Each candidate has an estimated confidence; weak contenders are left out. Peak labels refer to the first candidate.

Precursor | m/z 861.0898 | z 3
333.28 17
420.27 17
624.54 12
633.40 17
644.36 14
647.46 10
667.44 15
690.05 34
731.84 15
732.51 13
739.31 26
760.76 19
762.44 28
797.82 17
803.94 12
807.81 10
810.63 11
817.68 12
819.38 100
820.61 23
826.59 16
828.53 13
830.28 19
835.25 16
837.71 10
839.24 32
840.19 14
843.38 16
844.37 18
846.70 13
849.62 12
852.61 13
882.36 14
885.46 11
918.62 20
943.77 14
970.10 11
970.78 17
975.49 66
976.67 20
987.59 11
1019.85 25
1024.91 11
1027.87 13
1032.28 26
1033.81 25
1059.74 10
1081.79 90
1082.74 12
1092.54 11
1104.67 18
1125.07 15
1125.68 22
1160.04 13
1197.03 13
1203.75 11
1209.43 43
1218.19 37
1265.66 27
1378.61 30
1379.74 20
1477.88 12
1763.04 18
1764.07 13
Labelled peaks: no assignments
Suggested sequence: unidentified

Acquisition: Organism: Bacillus subtilis subsp. subtilis str. 168. The sample: strain: 168 trp+; material: cells; extract: Lys-C digest; method: LTQ Orbitrap Elite, CID. Ion dissociation was performed by CID. Fragments were measured at unit resolution, so match them within 0.5 m/z.